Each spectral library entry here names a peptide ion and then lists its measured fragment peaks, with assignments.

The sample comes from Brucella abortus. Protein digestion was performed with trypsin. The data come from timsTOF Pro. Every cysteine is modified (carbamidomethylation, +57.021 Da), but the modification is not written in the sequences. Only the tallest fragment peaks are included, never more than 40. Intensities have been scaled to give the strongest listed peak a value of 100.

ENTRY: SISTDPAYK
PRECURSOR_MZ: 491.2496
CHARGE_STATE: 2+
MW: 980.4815
m/z, I(rel) %, annotation
269.1250, 2, 
279.0634, 1, 
286.1006, 3, 
292.1599, 2, 
292.1680, 2, y2-H2O
310.1766, 9, y2
332.1609, 2, internal PAY
350.1725, 5, 
361.1920, 2, 
366.6779, 2, 
372.1992, 2, 
373.1774, 2, 
379.1572, 2, 
381.2152, 3, y3
401.1672, 4, internal STDP
401.6927, 1, 
428.1942, 2, 
431.2412, 2, 
444.2070, 4, 
447.7262, 2, y8²⁺
454.1942, 3, 
460.2570, 3, y4-H2O
472.2062, 7, 
478.2683, 62, y4
564.2723, 2, 
593.2928, 10, y5
607.2729, 2, 
635.2639, 8, 
674.3704, 2, 
694.3394, 14, y6
728.3267, 4, 
745.3548, 7, 
763.3679, 5, y7-H2O
765.3772, 1, 
767.3543, 2, 
781.3759, 100, y7
781.4120, 2, 
782.3447, 2, 
791.3547, 3, 
894.4518, 1, y8
ID confidence: 0.99

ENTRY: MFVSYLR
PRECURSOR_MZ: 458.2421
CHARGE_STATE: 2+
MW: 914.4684
m/z, I(rel) %, annotation
219.1464, 2, 
251.1240, 8, a2
253.1261, 3, 
254.1197, 2, 
279.1190, 2, b2
282.1139, 1, 
316.1573, 2, 
364.1866, 2, internal SYL
374.1815, 2, 
400.2309, 2, 
429.2495, 8, 
432.2020, 1, 
434.2455, 3, y3-NH3
451.2727, 4, y3
490.2143, 2, 
498.2797, 2, 
517.2731, 2, 
521.2750, 2, y4-NH3
527.7522, 2, 
535.3057, 2, 
538.2977, 48, y4
544.1904, 2, 
544.2827, 2, 
544.7261, 2, 
545.2822, 3, 
620.3408, 3, y5-NH3
620.4453, 2, 
630.2899, 1, 
630.3137, 2, 
634.4352, 1, 
637.3263, 2, 
637.3685, 100, y5
639.3668, 2, 
656.4163, 2, 
688.3852, 2, 
766.4244, 2, y6-H2O
784.4360, 35, y6
785.4158, 3, 
786.4037, 2, 
794.4177, 3, 
ID confidence: 0.99

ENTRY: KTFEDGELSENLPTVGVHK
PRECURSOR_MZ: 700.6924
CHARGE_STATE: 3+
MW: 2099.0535
m/z, I(rel) %, annotation
313.1132, 4, 
331.1284, 3, 
355.1950, 3, internal PTVG
360.2175, 3, y7-H2O²⁺
384.1968, 3, 
425.7617, 4, y8²⁺
503.2373, 5, 
539.3288, 3, y5
560.7606, 3, 
621.2943, 5, b5
625.7812, 6, b11²⁺
632.2596, 6, 
632.3270, 3, 
640.3770, 13, y6
660.8198, 4, 
678.3074, 3, b6
680.3405, 3, 
682.8262, 5, 
719.4176, 7, y7-H2O
732.3956, 8, 
737.4305, 100, y7
740.8955, 4, 
786.4766, 9, 
807.3418, 11, 
807.3555, 7, b7
850.5101, 5, y8
920.4299, 5, b8
921.4506, 6, 
964.5473, 4, y9
989.4612, 4, b9-H2O
999.5757, 3, 
1007.4648, 6, b9
1118.4882, 5, b10-H2O
1136.5173, 7, b10
1205.5425, 10, 
1232.5411, 12, b11-H2O
1250.5498, 13, b11
1345.6012, 5, b12-H2O
1364.6493, 5, 
2082.0378, 11, 
ID confidence: 0.99